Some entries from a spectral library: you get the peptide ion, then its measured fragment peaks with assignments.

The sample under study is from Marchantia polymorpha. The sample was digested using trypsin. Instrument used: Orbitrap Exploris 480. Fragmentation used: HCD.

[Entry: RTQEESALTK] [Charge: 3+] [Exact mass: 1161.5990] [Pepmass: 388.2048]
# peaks
(741.3799 11)
(662.2997 10)
(648.3560 13) y(6)
(630.3452 22) y(6)-H2O
(616.3034 10)
(519.3105 59) y(5)
(515.2556 83) b(4)
(498.2292 30) b(4)-NH3
(487.2600 42) a(4)
(470.2382 10)
(432.2820 30) y(4)
(416.6853 10)
(386.2142 88) b(3)
(361.2437 51) y(3)
(358.2189 17) a(3)
(356.2175 10)
(342.1898 11)
(275.1823 35)
(272.1601 11) int. SAL
(259.0936 11) int. EE
(258.1553 74) b(2)
(248.1603 100) y(2)
(241.0818 39) int. EE-H2O
(240.1453 26) b(2)-H2O
(230.1491 23) y(2)-H2O
(214.1289 20)
(189.4852 10)
(185.1285 9) int. AL
(162.5943 9)
(159.0763 17) int. SA
(147.1125 40) y(1)
(131.0815 13) int. SA-CO
(130.0860 19) y(1)-NH3
(130.0499 21)
(129.1019 48) y(1)-H2O
ID confidence: confident

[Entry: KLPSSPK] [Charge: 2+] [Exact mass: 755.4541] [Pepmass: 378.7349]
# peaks
(682.4730 4)
(628.3650 12) y(6)
(515.2811 63) y(5)
(497.2744 5) y(5)-H2O
(487.2057 4)
(460.2833 4)
(454.3237 4)
(427.7123 4)
(418.2283 7) y(4)
(369.2165 6)
(359.1401 4)
(340.8380 4)
(331.1967 8) y(3)
(323.1938 5)
(313.1869 6) y(3)-H2O
(295.1771 5)
(272.1232 7) int. PSS
(258.1611 8)
(258.1447 11) y(5)(2+)
(254.1145 4) int. PSS-H2O
(244.1653 27) y(2)
(242.1849 5) b(2)
(225.1592 5) b(2)-NH3
(224.1759 7) b(2)-H2O
(197.1650 18)
(185.0919 6) int. PS
(175.1194 7)
(147.1126 7) y(1)
(133.7135 3)
(130.0862 9) y(1)-NH3
(129.1082 8)
(129.1021 100) y(1)-H2O
ID confidence: confident

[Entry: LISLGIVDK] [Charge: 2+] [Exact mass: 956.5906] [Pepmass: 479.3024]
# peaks
(844.5126 10) y(8)
(741.4128 2)
(731.4290 76) y(7)
(713.4214 2) y(7)-H2O
(644.3966 9) y(6)
(585.3242 2)
(531.3125 22) y(5)
(474.2928 5) y(4)
(470.2977 5) precursor-H2O(2+)
(452.2860 2)
(442.3010 4)
(385.2067 3) int. GIVD
(371.2284 20) int. ISLG
(361.2076 29) y(3)
(357.2134 4) y(7)-H2O(2+)
(353.2177 3)
(343.2332 15)
(314.2068 3) b(3)
(296.1964 6) b(3)-H2O
(284.1960 3) int. LGI
(270.1808 3) int. GIV
(262.1394 23) y(2)
(258.1445 23) int. SLG
(249.6185 99)
(249.1167 90)
(244.1283 3) y(2)-H2O
(227.1751 17) b(2)
(227.1032 3)
(215.1021 2) int. VD
(201.1232 10) int. IS
(199.1803 100) a(2)
(185.1646 2)
(175.1190 3)
(173.1283 10) int. IS-CO
(171.1125 6) int. LG
(147.1126 10) y(1)
(143.1177 10) int. LG-CO
(130.0861 4) y(1)-NH3
(129.1020 8) y(1)-H2O
(120.0805 3)
ID confidence: confident

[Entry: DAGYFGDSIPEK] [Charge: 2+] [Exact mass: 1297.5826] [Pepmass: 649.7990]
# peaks
(1112.5247 6) y(10)
(1055.5044 3) y(9)
(892.4391 29) y(8)
(745.3710 26) y(7)
(688.3507 4) y(6)
(573.3235 8) y(5)
(492.2441 4)
(486.2896 4) y(4)
(474.2336 4)
(407.1552 10) b(4)
(398.2392 2)
(389.1456 5) b(4)-H2O
(379.1605 12) a(4)
(373.2075 100) y(3)
(362.1324 3)
(355.1967 4) y(3)-H2O
(355.1597 2)
(337.1873 3)
(320.1236 6) int. FGD
(283.1437 4)
(276.1549 6) y(2)
(260.0872 2) int. GDS
(258.1445 5) y(2)-H2O
(244.0924 34) b(3)
(227.1023 15) int. PE
(221.0916 3) int. GY
(199.1073 6) int. PE-CO
(199.0712 3)
(193.0969 20) int. GY-CO
(187.0710 31) b(2)
(159.0762 30) a(2)
(149.0806 3)
(147.1126 11) y(1)
(147.0762 4)
(141.0656 3)
(136.0755 60) Imm-Y
(131.0699 3)
(130.0860 3) y(1)-NH3
(129.1020 5) y(1)-H2O
(120.0806 23) Imm-F
ID confidence: confident